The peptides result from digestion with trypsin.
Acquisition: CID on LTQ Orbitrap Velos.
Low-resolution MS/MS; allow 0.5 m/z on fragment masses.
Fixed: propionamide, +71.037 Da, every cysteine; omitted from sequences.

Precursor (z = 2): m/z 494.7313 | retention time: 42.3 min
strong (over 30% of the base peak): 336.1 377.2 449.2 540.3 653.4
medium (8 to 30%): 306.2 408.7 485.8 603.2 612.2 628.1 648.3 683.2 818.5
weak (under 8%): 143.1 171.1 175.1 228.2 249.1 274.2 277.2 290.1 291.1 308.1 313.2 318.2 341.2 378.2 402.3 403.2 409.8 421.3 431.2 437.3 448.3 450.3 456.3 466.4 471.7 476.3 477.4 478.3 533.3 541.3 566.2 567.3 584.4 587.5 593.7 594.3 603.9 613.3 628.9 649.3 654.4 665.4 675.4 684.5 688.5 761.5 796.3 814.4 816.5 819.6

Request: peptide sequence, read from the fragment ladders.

Precursor at m/z 494.7313 and 2+, hence neutral mass 987.448 Da.

Series: y; read from: C-terminus; start: water plus a proton (19.018):
y1 175.1: +156.1 = R
y2 306.2: +131.1 = M
y3 377.2: +71.0 = A
y4 540.3: +163.1 = Y
y5 653.4: +113.1 = L/I
y6 816.5: +163.1 = Y
Remainder from the last y ion to MH+: 172.0 = maybe A + T, or D + G; order not shown

Start at 1.007 (a proton) and follow the b series from the N-terminus:
b? 336.1: +335.1 = unidentified residues
b? 449.2: +113.1 = L/I
b? 612.2: +163.0 = Y
b? 683.2: +71.0 = A
b? 814.4: +131.2 = M
Step from the final b ion to the whole peptide (MH+ - H2O): 156.0 = R

These steps get as far as [172.0 Da]YLYAMR, leaving the gaps open. L = Leu or Ile.

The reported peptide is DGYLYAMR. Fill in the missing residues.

172.0 = DG (calculated 172.048)
Whole peptide: calculated 987.448 Da, measured 987.448.

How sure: secure, 99%
What each peak is:
m/z 175.1: y1
m/z 306.2: y2
m/z 308.1: a3
m/z 336.1: b3
m/z 377.2: y3
m/z 378.2: y3 M+1
m/z 408.7: y6++
m/z 421.3: a4
m/z 431.2: b4-H2O
m/z 449.2: b4
m/z 450.3: b4 M+1
m/z 485.8: precursor-H2O++
m/z 540.3: y4
m/z 541.3: y4 M+1
m/z 594.3: b5-H2O
m/z 612.2: b5
m/z 613.3: b5 M+1
m/z 653.4: y5
m/z 654.4: y5 M+1
m/z 665.4: b6-H2O
m/z 683.2: b6
m/z 814.4: b7
m/z 816.5: y6